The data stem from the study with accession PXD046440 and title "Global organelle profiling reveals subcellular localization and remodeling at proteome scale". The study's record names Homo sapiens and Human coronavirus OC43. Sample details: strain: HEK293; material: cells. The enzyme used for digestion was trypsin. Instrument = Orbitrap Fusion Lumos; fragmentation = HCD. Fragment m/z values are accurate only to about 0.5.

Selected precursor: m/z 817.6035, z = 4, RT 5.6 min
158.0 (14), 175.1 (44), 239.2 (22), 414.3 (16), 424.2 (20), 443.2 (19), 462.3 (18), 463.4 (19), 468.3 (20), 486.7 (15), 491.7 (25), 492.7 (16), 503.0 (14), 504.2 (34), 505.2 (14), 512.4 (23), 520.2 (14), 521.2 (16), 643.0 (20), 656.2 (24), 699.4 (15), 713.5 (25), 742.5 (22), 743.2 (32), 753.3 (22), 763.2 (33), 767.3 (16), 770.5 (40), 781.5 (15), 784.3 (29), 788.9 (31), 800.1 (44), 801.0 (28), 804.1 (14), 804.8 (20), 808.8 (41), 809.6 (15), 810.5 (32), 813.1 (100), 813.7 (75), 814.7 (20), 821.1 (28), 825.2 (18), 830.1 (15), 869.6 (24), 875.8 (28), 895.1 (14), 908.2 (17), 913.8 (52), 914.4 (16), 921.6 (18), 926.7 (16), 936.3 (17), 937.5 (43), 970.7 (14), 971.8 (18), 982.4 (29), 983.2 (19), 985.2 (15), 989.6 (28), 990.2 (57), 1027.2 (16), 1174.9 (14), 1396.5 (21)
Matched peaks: [(462.3, "y6"), (656.2, "y7 +H[+57.0215]"), (443.2, "y10++ +GDG"), (810.5, "y19++"), (913.8, "y33+++"), (937.5, "y34+++ +A"), (990.2, "y36+++ +GT"), (781.5, "b9"), (463.4, "b11++ +GS"), (825.2, "b20++"), (908.2, "b11-NH3"), (753.3, "a9"), (491.7, "b12++ or y11++"), (520.2, "b13++ or y12++"), (713.5, "y8 or y17++"), (982.4, "y11 or b12"), (813.1, "prec-H2O++++")]
Candidate: DGQGTAGGHGSGGGQRPGGGHGSGGGQGPGDGH[+57.0215]GSGGGK - unlikely; DGQGTAGGHGSGGGQRPGGGH[+57.0215]GSGGGQGPGDGHGSGGGK - unlikely; DGQGTAGGH[+57.0215]GSGGGQRPGGGHGSGGGQGPGDGHGSGGGK - unlikely
Same sequence; the site is what is uncertain.
Observed mass: 3266.385 Da